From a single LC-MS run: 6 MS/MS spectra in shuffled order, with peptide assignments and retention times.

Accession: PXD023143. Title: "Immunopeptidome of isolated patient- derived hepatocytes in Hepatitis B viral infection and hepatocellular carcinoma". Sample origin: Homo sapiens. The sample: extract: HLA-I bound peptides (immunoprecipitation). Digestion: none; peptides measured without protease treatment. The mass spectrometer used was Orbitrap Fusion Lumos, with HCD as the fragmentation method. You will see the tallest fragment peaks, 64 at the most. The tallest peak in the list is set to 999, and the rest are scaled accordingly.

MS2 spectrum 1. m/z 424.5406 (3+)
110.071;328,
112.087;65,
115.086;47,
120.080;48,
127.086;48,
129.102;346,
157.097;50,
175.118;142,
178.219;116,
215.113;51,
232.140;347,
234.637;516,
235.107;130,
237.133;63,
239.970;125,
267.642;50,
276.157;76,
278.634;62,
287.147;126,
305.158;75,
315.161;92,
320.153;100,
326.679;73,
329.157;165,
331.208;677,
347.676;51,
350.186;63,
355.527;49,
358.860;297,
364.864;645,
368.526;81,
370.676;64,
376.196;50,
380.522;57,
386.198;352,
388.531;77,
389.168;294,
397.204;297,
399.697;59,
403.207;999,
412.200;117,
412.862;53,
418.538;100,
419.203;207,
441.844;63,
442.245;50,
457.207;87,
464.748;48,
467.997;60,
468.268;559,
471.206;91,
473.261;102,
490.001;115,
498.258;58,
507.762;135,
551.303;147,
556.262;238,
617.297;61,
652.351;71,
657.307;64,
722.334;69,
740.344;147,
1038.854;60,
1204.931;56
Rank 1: DFRHTM(+15.99)HVGR (0.99)
Fragment assignments:
110.071;328 = H immonium,
112.087;65 = R-NH3 immonium,
115.086;47 = unknown,
120.080;48 = F immonium,
127.086;48 = unknown,
129.102;346 = unknown,
157.097;50 = unknown,
175.118;142 = y1,
178.219;116 = unknown,
215.113;51 = y2-NH3,
232.140;347 = y2,
234.637;516 = y4 2+,
235.107;130 = a2,
237.133;63 = unknown,
239.970;125 = unknown,
267.642;50 = unknown,
276.157;76 = unknown,
278.634;62 = b4 2+,
287.147;126 = unknown,
305.158;75 = unknown,
315.161;92 = unknown,
320.153;100 = b5-H2O 2+,
326.679;73 = unknown,
329.157;165 = b5 2+,
331.208;677 = y3,
347.676;51 = unknown,
350.186;63 = unknown,
355.527;49 = unknown,
358.860;297 = unknown,
364.864;645 = unknown,
368.526;81 = unknown,
370.676;64 = unknown,
376.196;50 = unknown,
380.522;57 = unknown,
386.198;352 = y9 3+,
388.531;77 = unknown,
389.168;294 = unknown,
397.204;297 = unknown,
399.697;59 = unknown,
403.207;999 = parent-CH4SO 3+,
412.200;117 = unknown,
412.862;53 = unknown,
418.538;100 = parent-H2O 3+,
419.203;207 = b3,
441.844;63 = unknown,
442.245;50 = unknown,
457.207;87 = unknown,
464.748;48 = unknown,
467.997;60 = unknown,
468.268;559 = y4,
471.206;91 = b7 2+,
473.261;102 = unknown,
490.001;115 = unknown,
498.258;58 = unknown,
507.762;135 = unknown,
551.303;147 = y5-CH4SO,
556.262;238 = b4,
617.297;61 = unknown,
652.351;71 = y6-CH4SO,
657.307;64 = b5,
722.334;69 = unknown,
740.344;147 = b6-CH4SO,
1038.854;60 = unknown,
1204.931;56 = unknown
tR = 21.0 min

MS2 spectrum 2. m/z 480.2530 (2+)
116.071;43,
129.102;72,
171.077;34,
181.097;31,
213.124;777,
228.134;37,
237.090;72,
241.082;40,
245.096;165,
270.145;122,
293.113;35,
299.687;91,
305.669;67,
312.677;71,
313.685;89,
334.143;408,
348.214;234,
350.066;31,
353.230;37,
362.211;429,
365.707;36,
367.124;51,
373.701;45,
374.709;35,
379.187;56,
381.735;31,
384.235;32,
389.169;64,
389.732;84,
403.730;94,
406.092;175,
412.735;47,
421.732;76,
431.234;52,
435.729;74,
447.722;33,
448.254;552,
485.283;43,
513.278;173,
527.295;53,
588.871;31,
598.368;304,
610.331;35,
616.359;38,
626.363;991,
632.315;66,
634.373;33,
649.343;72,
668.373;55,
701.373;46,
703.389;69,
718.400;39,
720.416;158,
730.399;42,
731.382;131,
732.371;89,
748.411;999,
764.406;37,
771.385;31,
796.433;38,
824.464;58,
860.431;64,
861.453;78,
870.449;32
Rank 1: VQRELPM(+15.99)A (0.99)
Fragment assignments:
116.071;43 = unknown,
129.102;72 = unknown,
171.077;34 = unknown,
181.097;31 = unknown,
213.124;777 = unknown,
228.134;37 = b2,
237.090;72 = y2,
241.082;40 = unknown,
245.096;165 = unknown,
270.145;122 = y3-CH4SO,
293.113;35 = unknown,
299.687;91 = unknown,
305.669;67 = unknown,
312.677;71 = unknown,
313.685;89 = b5 2+,
334.143;408 = y3,
348.214;234 = unknown,
350.066;31 = unknown,
353.230;37 = unknown,
362.211;429 = b6 2+,
365.707;36 = unknown,
367.124;51 = unknown,
373.701;45 = unknown,
374.709;35 = unknown,
379.187;56 = unknown,
381.735;31 = unknown,
384.235;32 = b3,
389.169;64 = unknown,
389.732;84 = unknown,
403.730;94 = unknown,
406.092;175 = unknown,
412.735;47 = unknown,
421.732;76 = unknown,
431.234;52 = unknown,
435.729;74 = b7 2+,
447.722;33 = unknown,
448.254;552 = parent-CH4SO 2+,
485.283;43 = a4,
513.278;173 = b4,
527.295;53 = internal-QREL,
588.871;31 = unknown,
598.368;304 = a5,
610.331;35 = unknown,
616.359;38 = unknown,
626.363;991 = b5,
632.315;66 = unknown,
634.373;33 = unknown,
649.343;72 = unknown,
668.373;55 = y6-CH4SO,
701.373;46 = unknown,
703.389;69 = unknown,
718.400;39 = unknown,
720.416;158 = unknown,
730.399;42 = unknown,
731.382;131 = unknown,
732.371;89 = y6,
748.411;999 = unknown,
764.406;37 = unknown,
771.385;31 = unknown,
796.433;38 = y7-CH4SO,
824.464;58 = unknown,
860.431;64 = y7,
861.453;78 = unknown,
870.449;32 = b7
tR = 35.9 min

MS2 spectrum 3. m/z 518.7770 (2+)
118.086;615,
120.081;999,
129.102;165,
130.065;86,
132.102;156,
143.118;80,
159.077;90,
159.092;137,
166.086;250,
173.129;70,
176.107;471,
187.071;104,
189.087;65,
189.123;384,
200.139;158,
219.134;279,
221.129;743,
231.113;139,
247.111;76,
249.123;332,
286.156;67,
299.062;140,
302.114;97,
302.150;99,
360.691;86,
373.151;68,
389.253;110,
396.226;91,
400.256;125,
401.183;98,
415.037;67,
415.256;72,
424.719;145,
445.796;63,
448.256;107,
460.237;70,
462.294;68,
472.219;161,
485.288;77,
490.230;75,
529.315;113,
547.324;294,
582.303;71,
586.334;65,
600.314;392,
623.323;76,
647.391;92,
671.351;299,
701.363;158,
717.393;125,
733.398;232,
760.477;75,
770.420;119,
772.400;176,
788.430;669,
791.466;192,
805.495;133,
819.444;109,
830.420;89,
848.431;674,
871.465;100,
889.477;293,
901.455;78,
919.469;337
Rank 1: FTAKVWDAV (0.99)
Fragment assignments:
118.086;615 = y1,
120.081;999 = F immonium,
129.102;165 = unknown,
130.065;86 = unknown,
132.102;156 = unknown,
143.118;80 = unknown,
159.077;90 = internal-DA-CO,
159.092;137 = W immonium,
166.086;250 = unknown,
173.129;70 = unknown,
176.107;471 = unknown,
187.071;104 = internal-DA,
189.087;65 = unknown,
189.123;384 = y2,
200.139;158 = internal-AK,
219.134;279 = unknown,
221.129;743 = a2,
231.113;139 = b2-H2O,
247.111;76 = unknown,
249.123;332 = b2,
286.156;67 = internal-VW,
299.062;140 = unknown,
302.114;97 = internal-WD,
302.150;99 = b3-H2O,
360.691;86 = unknown,
373.151;68 = internal-WDA,
389.253;110 = unknown,
396.226;91 = unknown,
400.256;125 = internal-TAKV,
401.183;98 = internal-VWD,
415.037;67 = unknown,
415.256;72 = unknown,
424.719;145 = b7 2+,
445.796;63 = unknown,
448.256;107 = b4,
460.237;70 = b8 2+,
462.294;68 = unknown,
472.219;161 = y4-H2O,
485.288;77 = internal-AKVW,
490.230;75 = y4,
529.315;113 = b5-H2O,
547.324;294 = b5,
582.303;71 = unknown,
586.334;65 = unknown,
600.314;392 = unknown,
623.323;76 = unknown,
647.391;92 = unknown,
671.351;299 = unknown,
701.363;158 = unknown,
717.393;125 = y6,
733.398;232 = b6,
760.477;75 = unknown,
770.420;119 = y7-H2O,
772.400;176 = unknown,
788.430;669 = y7,
791.466;192 = unknown,
805.495;133 = unknown,
819.444;109 = unknown,
830.420;89 = b7-H2O,
848.431;674 = b7,
871.465;100 = y8-H2O,
889.477;293 = y8,
901.455;78 = b8-H2O,
919.469;337 = b8
Probable second peptide in the scan: VM(+15.99)FKTPVSI (2+, m/z 519.29): 132.102 [y1]; 219.134 [y2]; 247.111 [b2]; 415.256 [y4]; 623.323 [b5]; 791.466 [y7]; 819.444 [b7]
tR = 64.8 min

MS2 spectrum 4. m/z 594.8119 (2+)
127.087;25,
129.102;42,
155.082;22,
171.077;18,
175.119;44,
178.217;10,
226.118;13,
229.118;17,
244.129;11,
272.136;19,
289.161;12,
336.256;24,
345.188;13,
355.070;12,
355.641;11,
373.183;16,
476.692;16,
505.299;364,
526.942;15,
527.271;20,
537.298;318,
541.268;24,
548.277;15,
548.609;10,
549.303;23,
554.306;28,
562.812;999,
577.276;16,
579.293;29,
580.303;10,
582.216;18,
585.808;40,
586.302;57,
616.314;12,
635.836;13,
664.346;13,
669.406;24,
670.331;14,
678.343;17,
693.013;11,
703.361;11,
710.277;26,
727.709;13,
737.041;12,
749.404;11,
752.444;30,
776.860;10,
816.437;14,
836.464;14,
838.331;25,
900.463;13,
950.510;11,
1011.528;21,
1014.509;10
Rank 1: DTRM(+15.99)GPLINR (0.99)
Fragment assignments:
127.087;25 = unknown,
129.102;42 = unknown,
155.082;22 = unknown,
171.077;18 = unknown,
175.119;44 = y1,
178.217;10 = unknown,
226.118;13 = unknown,
229.118;17 = unknown,
244.129;11 = unknown,
272.136;19 = y2-NH3,
289.161;12 = y2,
336.256;24 = unknown,
345.188;13 = a3,
355.070;12 = unknown,
355.641;11 = unknown,
373.183;16 = b3,
476.692;16 = unknown,
505.299;364 = y9-CH4SO 2+,
526.942;15 = unknown,
527.271;20 = unknown,
537.298;318 = y9 2+,
541.268;24 = unknown,
548.277;15 = unknown,
548.609;10 = unknown,
549.303;23 = unknown,
554.306;28 = unknown,
562.812;999 = parent-CH4SO 2+,
577.276;16 = unknown,
579.293;29 = unknown,
580.303;10 = unknown,
582.216;18 = unknown,
585.808;40 = parent-H2O 2+,
586.302;57 = parent-NH3 2+,
616.314;12 = unknown,
635.836;13 = unknown,
664.346;13 = unknown,
669.406;24 = y6,
670.331;14 = unknown,
678.343;17 = unknown,
693.013;11 = unknown,
703.361;11 = unknown,
710.277;26 = unknown,
727.709;13 = unknown,
737.041;12 = unknown,
749.404;11 = unknown,
752.444;30 = y7-CH4SO,
776.860;10 = unknown,
816.437;14 = y7,
836.464;14 = b8-CH4SO,
838.331;25 = unknown,
900.463;13 = b8,
950.510;11 = b9-CH4SO,
1011.528;21 = unknown,
1014.509;10 = b9
tR = 33.2 min

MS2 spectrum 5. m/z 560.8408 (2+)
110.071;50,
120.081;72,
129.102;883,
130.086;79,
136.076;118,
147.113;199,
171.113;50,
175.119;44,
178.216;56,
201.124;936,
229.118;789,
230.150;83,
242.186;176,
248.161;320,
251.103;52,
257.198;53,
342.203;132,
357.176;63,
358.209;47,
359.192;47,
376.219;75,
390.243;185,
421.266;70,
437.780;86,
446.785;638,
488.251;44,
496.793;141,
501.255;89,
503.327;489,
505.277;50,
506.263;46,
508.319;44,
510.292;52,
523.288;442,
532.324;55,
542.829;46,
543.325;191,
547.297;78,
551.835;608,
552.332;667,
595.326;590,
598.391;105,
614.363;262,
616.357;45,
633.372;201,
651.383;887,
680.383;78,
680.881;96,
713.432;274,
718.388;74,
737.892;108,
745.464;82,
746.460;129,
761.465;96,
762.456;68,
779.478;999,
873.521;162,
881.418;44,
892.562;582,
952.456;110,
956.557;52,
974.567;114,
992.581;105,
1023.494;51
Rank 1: DLLKKFQTK (0.99)
Fragment assignments:
110.071;50 = unknown,
120.081;72 = F immonium,
129.102;883 = y1-H2O,
130.086;79 = y1-NH3,
136.076;118 = unknown,
147.113;199 = y1,
171.113;50 = unknown,
175.119;44 = unknown,
178.216;56 = unknown,
201.124;936 = a2,
229.118;789 = b2,
230.150;83 = y2-H2O,
242.186;176 = internal-LK,
248.161;320 = y2,
251.103;52 = unknown,
257.198;53 = internal-KK,
342.203;132 = b3,
357.176;63 = unknown,
358.209;47 = y3-H2O,
359.192;47 = y3-NH3,
376.219;75 = y3,
390.243;185 = y6 2+,
421.266;70 = unknown,
437.780;86 = y7-H2O 2+,
446.785;638 = y7 2+,
488.251;44 = unknown,
496.793;141 = unknown,
501.255;89 = unknown,
503.327;489 = y8 2+,
505.277;50 = y4-H2O,
506.263;46 = y4-NH3,
508.319;44 = unknown,
510.292;52 = unknown,
523.288;442 = y4,
532.324;55 = internal-KKFQ,
542.829;46 = unknown,
543.325;191 = unknown,
547.297;78 = unknown,
551.835;608 = parent-H2O 2+,
552.332;667 = parent-NH3 2+,
595.326;590 = unknown,
598.391;105 = b5,
614.363;262 = unknown,
616.357;45 = unknown,
633.372;201 = y5-H2O,
651.383;887 = y5,
680.383;78 = unknown,
680.881;96 = unknown,
713.432;274 = unknown,
718.388;74 = unknown,
737.892;108 = unknown,
745.464;82 = b6,
746.460;129 = unknown,
761.465;96 = y6-H2O,
762.456;68 = y6-NH3,
779.478;999 = y6,
873.521;162 = b7,
881.418;44 = unknown,
892.562;582 = y7,
952.456;110 = unknown,
956.557;52 = b8-H2O,
974.567;114 = b8,
992.581;105 = unknown,
1023.494;51 = unknown
tR = 41.5 min

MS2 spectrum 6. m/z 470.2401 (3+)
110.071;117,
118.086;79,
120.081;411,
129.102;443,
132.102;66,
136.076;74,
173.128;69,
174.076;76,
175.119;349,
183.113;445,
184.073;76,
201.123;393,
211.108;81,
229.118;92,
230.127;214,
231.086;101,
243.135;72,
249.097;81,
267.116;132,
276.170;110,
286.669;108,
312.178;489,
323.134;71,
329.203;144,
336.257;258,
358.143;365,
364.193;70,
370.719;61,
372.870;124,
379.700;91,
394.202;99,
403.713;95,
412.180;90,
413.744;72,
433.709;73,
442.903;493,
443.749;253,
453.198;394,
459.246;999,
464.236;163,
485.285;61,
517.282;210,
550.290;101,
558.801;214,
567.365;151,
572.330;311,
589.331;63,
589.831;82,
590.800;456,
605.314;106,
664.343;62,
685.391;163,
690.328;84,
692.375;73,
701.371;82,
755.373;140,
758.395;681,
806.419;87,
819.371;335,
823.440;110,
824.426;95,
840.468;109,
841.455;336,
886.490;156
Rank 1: EVM(+15.99)FKGEIFHR (0.99)
Fragment assignments:
110.071;117 = H immonium,
118.086;79 = unknown,
120.081;411 = F immonium,
129.102;443 = unknown,
132.102;66 = unknown,
136.076;74 = unknown,
173.128;69 = unknown,
174.076;76 = unknown,
175.119;349 = y1,
183.113;445 = unknown,
184.073;76 = unknown,
201.123;393 = a2,
211.108;81 = b2-H2O,
229.118;92 = b2,
230.127;214 = y3 2+,
231.086;101 = unknown,
243.135;72 = internal-EI,
249.097;81 = unknown,
267.116;132 = unknown,
276.170;110 = internal-FK,
286.669;108 = y4 2+,
312.178;489 = y2,
323.134;71 = unknown,
329.203;144 = unknown,
336.257;258 = unknown,
358.143;365 = b3-H2O,
364.193;70 = unknown,
370.719;61 = unknown,
372.870;124 = unknown,
379.700;91 = y6 2+,
394.202;99 = y9 3+,
403.713;95 = unknown,
412.180;90 = unknown,
413.744;72 = unknown,
433.709;73 = unknown,
442.903;493 = unknown,
443.749;253 = y7 2+,
453.198;394 = unknown,
459.246;999 = y3,
464.236;163 = parent-H2O 3+,
485.285;61 = unknown,
517.282;210 = y8 2+,
550.290;101 = unknown,
558.801;214 = y9-CH4SO 2+,
567.365;151 = unknown,
572.330;311 = y4,
589.331;63 = unknown,
589.831;82 = unknown,
590.800;456 = y9 2+,
605.314;106 = unknown,
664.343;62 = unknown,
685.391;163 = unknown,
690.328;84 = b6-H2O,
692.375;73 = unknown,
701.371;82 = y5,
755.373;140 = unknown,
758.395;681 = y6,
806.419;87 = unknown,
819.371;335 = b7-H2O,
823.440;110 = unknown,
824.426;95 = unknown,
840.468;109 = unknown,
841.455;336 = unknown,
886.490;156 = y7
tR = 47.3 min